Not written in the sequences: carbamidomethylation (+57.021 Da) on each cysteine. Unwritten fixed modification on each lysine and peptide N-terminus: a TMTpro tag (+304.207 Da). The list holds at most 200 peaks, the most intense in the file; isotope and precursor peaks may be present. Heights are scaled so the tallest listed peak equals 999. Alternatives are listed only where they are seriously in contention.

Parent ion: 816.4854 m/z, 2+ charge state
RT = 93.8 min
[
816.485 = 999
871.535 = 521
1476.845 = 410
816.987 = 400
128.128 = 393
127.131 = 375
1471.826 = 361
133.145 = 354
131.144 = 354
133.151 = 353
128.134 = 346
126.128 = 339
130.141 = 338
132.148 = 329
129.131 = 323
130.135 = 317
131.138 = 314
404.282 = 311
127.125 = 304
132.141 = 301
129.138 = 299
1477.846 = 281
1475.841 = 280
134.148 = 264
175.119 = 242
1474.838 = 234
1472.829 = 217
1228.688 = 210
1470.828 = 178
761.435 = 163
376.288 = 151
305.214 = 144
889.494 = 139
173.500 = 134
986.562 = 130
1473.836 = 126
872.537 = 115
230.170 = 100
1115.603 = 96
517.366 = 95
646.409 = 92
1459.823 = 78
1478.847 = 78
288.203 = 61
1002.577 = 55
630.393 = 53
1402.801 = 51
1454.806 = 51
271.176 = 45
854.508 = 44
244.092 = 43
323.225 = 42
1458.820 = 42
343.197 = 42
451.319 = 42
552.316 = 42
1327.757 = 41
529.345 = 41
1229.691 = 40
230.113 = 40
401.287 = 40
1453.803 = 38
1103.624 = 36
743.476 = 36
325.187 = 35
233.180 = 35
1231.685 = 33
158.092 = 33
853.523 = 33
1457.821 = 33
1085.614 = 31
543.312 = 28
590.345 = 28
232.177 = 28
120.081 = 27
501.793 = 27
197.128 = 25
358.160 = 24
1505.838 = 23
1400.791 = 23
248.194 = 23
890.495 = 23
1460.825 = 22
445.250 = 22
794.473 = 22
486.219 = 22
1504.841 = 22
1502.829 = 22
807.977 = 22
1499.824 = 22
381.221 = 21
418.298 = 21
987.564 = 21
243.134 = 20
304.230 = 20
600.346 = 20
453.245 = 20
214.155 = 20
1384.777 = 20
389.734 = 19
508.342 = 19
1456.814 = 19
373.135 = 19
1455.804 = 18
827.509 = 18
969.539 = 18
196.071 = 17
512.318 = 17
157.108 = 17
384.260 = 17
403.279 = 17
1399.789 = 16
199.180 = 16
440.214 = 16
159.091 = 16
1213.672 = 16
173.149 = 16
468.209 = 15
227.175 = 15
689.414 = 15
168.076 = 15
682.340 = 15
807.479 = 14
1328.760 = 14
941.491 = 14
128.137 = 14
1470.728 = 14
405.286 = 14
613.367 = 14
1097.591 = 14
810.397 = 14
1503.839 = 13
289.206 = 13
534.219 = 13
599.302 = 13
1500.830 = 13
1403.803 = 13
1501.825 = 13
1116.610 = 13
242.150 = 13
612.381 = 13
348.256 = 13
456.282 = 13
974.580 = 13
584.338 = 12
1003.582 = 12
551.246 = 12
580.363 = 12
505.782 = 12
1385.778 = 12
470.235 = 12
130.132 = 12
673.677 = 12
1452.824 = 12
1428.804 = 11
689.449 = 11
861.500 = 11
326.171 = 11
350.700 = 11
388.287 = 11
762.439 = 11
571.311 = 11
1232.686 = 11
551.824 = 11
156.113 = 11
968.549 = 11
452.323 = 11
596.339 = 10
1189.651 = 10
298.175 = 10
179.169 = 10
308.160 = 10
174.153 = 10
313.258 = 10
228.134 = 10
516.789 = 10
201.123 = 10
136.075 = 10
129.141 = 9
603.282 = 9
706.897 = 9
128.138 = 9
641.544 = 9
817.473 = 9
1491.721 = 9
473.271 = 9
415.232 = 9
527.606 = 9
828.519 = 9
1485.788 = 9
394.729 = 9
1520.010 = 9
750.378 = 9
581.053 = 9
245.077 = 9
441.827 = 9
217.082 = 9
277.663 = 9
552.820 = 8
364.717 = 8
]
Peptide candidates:
* VLEDQLTQILR - very strong, 99%
Modified residues: only the fixed ones; Formula: C66[13C]7H127N17[15N]2O22; Calculated mass: 1630.9579 Da; Share of listed intensity explained: 71%; Backbone bonds with an ion: 10 of 10; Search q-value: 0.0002; Stretches of unproven order: none
Marked peaks:
126.128,reporter ion
127.125,reporter ion
127.131,reporter ion
128.128,reporter ion
128.134,reporter ion
128.137,reporter ion
128.138,reporter ion
129.131,reporter ion
129.138,reporter ion
129.141,reporter ion
130.132,reporter ion
130.135,reporter ion
130.141,reporter ion
131.138,reporter ion
131.144,reporter ion
132.141,reporter ion
132.148,reporter ion
133.145,reporter ion
133.151,reporter ion
134.148,reporter ion
157.108,y1-H2O
158.092,y1-NH3
175.119,y1
199.180,internal IL-CO
214.155,internal QL-CO
217.082,internal ED-CO
227.175,internal IL
230.113,internal TQ
242.150,internal QL
243.134,internal LE
244.092,internal DQ
245.077,internal ED
271.176,y2-NH3
288.203,y2
289.206,y2+i
305.214,whole tag
325.187,internal QLT-H2O
343.197,internal QLT
358.160,internal LED
373.135,internal EDQ
376.288,a1
384.260,y3-NH3
401.287,y3
404.282,b1
405.286,b1+i
456.282,internal LTQI
486.219,internal LEDQ
512.318,y4-NH3
517.366,b2
529.345,y4
612.381,y5-H2O
613.367,y5-NH3
630.393,y5
646.409,b3
743.476,y6
761.435,b4
762.439,b4+i
807.479,prec-H2O^2
807.977,prec-NH3^2
816.485,prec^2
816.987,prec^2+i
853.523,y7-H2O
854.508,y7-NH3
861.500,a5
871.535,y7
872.537,y7+i
889.494,b5
890.495,b5+i
968.549,y8-H2O
969.539,y8-NH3
974.580,a6
986.562,y8
987.564,y8+i
1002.577,b6
1003.582,b6+i
1085.614,b7-H2O
1097.591,y9-H2O
1103.624,b7
1115.603,y9
1116.610,y9+i
1213.672,b8-H2O
1228.688,y10
1229.691,y10+i
1231.685,b8
1232.686,b8+i

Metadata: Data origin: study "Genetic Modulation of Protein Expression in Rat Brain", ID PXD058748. The sample was sourced from Rattus norvegicus. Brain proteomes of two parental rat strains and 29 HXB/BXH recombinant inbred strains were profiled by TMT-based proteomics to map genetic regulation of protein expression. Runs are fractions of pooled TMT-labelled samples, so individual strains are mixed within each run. Conditions of this sample: material: whole brain. Digestion enzyme: trypsin. Instrument and fragmentation method: Orbitrap Fusion, HCD.